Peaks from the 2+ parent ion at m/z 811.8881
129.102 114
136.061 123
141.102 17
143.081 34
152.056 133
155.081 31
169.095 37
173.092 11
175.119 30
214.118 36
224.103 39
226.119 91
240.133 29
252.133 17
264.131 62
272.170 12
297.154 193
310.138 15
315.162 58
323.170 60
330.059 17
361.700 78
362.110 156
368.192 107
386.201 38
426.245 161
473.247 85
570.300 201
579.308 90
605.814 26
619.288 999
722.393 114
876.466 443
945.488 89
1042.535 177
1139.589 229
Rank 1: AAATAPPS[Phospho]PGPAQPGPR (99%)
Mods: phosphorylation on S8 | Elemental formula: C67H108N21O24P | Error: +0.2 ppm | Matched intensity: 83% | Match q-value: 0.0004 | Source protein: Sterile alpha motif domain-containing protein 1 (SAMD1, Q6SPF0) | Protein positions: 154-170 | Organism: Homo sapiens | Measured neutral mass: 1621.762 Da
Marked peaks:
| m/z | ion |
|---|---|
| 175.119 | y1 |
| 272.170 | y2 |
| 426.245 | y4 |
| 722.393 | y7 |
| 876.466 | y9 |
| 619.288 | y12^2+ |
| 143.081 | b2 |
| 214.118 | b3 |
| 315.162 | b4 |
| 386.201 | b5 |
| 945.488 | y10-H3PO4 |
| 473.247 | y10-H3PO4^2+ |
| 1042.535 | y11-H3PO4 |
| 1139.589 | y12-H3PO4 |
| 570.300 | y12-H3PO4^2+ |
| 605.814 | y13-H3PO4^2+ |
| 297.154 | b4-H2O |
| 368.192 | b5-H2O |
| 141.102 | int AP-CO |
| 155.081 | int PG |
| 169.095 | int AP |
| 173.092 | int AT |
| 226.119 | int QP |
| 252.133 | int PGP |
| 323.170 | int PGPA |
| 362.110 | int PPS[Phospho] |

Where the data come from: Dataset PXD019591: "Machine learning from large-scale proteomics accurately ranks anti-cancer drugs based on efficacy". The sample was sourced from Homo sapiens. The sample: material: cancer cell line. The peptides come from proteins digested with trypsin. The experiment used Q Exactive Plus as its mass spectrometer.